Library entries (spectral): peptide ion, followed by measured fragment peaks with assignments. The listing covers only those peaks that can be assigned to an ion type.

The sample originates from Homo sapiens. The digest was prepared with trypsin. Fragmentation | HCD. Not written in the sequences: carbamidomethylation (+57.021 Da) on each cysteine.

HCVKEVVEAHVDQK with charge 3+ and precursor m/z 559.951
(110.071,100%) [immonium H];(129.102,82%) [y1-H2O];(702.340,55%) [b12^2];(258.144,50%) [y2-NH3];(298.096,44%) [b2];(257.160,36%) [y2-H2O]
(275.170,34%) [y2];(147.113,33%) [y1];(595.290,30%) [b10^2];(826.403,26%) [y7];(626.324,25%) [y5];(130.086,23%) [y1-NH3]
(697.363,22%) [y6];(377.190,18%) [b6^2];(925.478,18%) [y8];(489.264,14%) [y4];(554.274,13%) [precursor-NH3^3];(390.199,13%) [y3]
(397.161,13%) [b3];(753.365,13%) [b6];(327.654,12%) [b5^2];(313.663,12%) [y5^2];(352.160,11%) [internal-HVD];(437.215,11%) [internal-VEAH]
(318.650,11%) [b5-H2O^2]
Match probability: 0.99

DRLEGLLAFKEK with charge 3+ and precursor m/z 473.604
(684.367,100%) [b6];(571.282,79%) [b5];(622.355,75%) [y5];(129.102,54%) [y1-H2O];(551.318,44%) [y4];(656.372,35%) [a6]
(157.133,28%) [internal-LA-CO];(735.438,24%) [y6];(797.449,20%) [b7];(120.081,19%) [immonium F];(404.249,16%) [y3];(311.681,13%) [y5^2]
(476.249,13%) [internal-AFKE];(276.164,12%) [y4^2];(147.112,11%) [y1];(258.144,10%) [y2-H2O];(368.225,10%) [y6^2];(130.086,10%) [y1-NH3]
(185.128,8%) [internal-LA];(514.259,8%) [b4];(769.459,8%) [a7];(868.491,7%) [b8];(543.291,5%) [a5];(347.208,4%) [internal-AFK]
Match probability: 0.99

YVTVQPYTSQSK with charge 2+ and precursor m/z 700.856
(810.397,100%) [y7];(235.144,55%) [a2];(136.076,42%) [immonium Y];(921.431,33%) [y8-NH3];(263.139,32%) [b2];(1138.574,27%) [y10]
(346.175,27%) [b3-H2O];(364.187,23%) [b3];(173.128,21%) [internal-VT-CO];(201.123,19%) [internal-VT];(445.244,14%) [b4-H2O];(550.283,13%) [y5]
(938.454,12%) [y8];(129.102,10%) [y1-H2O];(101.071,10%) [immonium Q];(920.445,10%) [y8-H2O];(449.237,10%) [y4];(329.182,10%) [internal-TVQ]
(1037.522,10%) [y9];(147.112,8%) [y1];(460.725,8%) [y8-H2O^2];(228.134,7%) [internal-VQ];(792.387,7%) [y7-H2O];(713.344,5%) [y6]
(234.144,5%) [y2];(183.113,4%) [internal-VT-H2O];(200.139,4%) [internal-VQ-CO];(463.257,4%) [b4];(130.086,4%) [y1-NH3]
Match probability: 0.99